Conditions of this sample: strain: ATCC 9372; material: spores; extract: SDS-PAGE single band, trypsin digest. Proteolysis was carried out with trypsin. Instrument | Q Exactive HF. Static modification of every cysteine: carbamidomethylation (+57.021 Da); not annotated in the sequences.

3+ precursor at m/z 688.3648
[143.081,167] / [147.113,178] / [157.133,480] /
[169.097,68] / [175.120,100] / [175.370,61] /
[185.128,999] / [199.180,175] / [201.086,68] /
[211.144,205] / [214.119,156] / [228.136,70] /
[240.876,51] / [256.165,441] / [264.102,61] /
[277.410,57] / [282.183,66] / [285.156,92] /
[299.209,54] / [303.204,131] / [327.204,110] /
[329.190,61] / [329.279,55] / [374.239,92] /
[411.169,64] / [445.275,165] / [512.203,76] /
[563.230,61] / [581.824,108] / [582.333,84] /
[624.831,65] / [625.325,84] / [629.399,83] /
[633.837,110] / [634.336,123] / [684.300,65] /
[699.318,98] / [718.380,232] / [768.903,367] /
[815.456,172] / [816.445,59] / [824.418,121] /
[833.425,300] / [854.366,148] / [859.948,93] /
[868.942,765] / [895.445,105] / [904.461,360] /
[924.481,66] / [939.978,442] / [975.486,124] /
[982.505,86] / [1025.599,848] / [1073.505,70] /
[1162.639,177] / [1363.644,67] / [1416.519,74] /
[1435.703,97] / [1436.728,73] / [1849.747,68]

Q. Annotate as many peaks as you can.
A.
143.081  internal AA
147.113  y1
157.133  a2
185.128  b2
201.086  internal AE
211.144  internal PL
214.119  internal AAA
228.136  internal AGV
256.165  b3
285.156  internal AAAA
299.209  a4
303.204  y3
327.204  b4
374.239  y4
445.275  y5
629.399  y7
718.380  y15++
768.903  y16++
815.456  y9
824.418  y17-H2O++
833.425  y17++
868.942  y18++
904.461  y19++
939.978  y20++
1025.599  y11

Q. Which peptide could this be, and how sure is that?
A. LAAAAETGSEHPLGEAIAAGVK [near certain, 99%]

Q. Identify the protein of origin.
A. Copper-exporting P-type ATPase (BATR1942_14710, A0ABN3ZDS4), residues 529 to 550.